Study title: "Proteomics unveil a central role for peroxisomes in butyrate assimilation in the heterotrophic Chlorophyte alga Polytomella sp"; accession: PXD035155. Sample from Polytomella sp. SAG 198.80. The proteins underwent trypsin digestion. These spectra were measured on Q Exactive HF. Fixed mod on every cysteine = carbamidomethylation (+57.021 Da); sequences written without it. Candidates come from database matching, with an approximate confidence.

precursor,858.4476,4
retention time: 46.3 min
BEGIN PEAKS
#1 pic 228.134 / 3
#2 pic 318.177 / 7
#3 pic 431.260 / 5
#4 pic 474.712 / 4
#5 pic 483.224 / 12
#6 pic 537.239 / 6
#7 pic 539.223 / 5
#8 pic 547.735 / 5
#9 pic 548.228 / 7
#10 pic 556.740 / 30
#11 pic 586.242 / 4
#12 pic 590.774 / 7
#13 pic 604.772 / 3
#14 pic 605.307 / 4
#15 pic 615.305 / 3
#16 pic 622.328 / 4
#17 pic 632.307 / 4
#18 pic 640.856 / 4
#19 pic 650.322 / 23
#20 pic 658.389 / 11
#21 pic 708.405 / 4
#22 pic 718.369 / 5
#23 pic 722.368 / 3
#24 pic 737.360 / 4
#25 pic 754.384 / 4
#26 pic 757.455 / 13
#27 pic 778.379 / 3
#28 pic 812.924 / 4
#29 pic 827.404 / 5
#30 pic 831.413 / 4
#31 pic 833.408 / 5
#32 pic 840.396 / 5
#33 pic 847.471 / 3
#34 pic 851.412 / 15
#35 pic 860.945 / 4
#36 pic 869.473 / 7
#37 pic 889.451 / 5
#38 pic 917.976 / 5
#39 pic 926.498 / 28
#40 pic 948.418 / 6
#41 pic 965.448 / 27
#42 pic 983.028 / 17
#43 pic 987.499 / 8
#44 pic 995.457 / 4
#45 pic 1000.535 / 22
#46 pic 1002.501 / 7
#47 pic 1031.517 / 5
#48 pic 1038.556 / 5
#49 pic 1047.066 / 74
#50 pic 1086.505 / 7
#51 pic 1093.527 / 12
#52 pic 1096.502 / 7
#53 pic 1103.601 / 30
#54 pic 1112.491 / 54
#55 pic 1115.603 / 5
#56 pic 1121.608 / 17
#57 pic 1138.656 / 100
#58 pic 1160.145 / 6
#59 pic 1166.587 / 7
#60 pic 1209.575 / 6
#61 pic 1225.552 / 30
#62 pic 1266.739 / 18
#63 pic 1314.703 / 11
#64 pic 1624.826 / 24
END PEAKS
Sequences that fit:
1. GHLDNISNNM(ox)LIGAINIDNEKPNAVVNLLNGK | 0.99
Modifications: oxidation on M10; Precursor mass error: -1.8 ppm; Matched intensity: 72%; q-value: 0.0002; Order taken from the database: G1-N5, G13-A14, D18-E20, P22-V25, N27-L28, N30-K32
Matched peaks:
mz,ion
318.177,y3
431.260,y4
658.389,y6
757.455,y7
1138.656,y11
1266.739,y12
812.924,y15^2
869.473,y16^2
926.498,y17^2
983.028,y18^2
1047.066,y20^2
1103.601,y21^2
1160.145,y22^2
537.239,b5
650.322,b6
737.360,b7
851.412,b8
965.448,b9
483.224,b9^2
1112.491,b10
556.740,b10^2
1225.552,b11
1038.556,b29^3
917.976,y17-NH3^2
632.307,b6-H2O
948.418,b9-NH3
474.712,b9-NH3^2
547.735,b10-H2O^2
548.228,b10-NH3^2
604.772,b11-NH3^2
622.328,a6
228.134,internal NI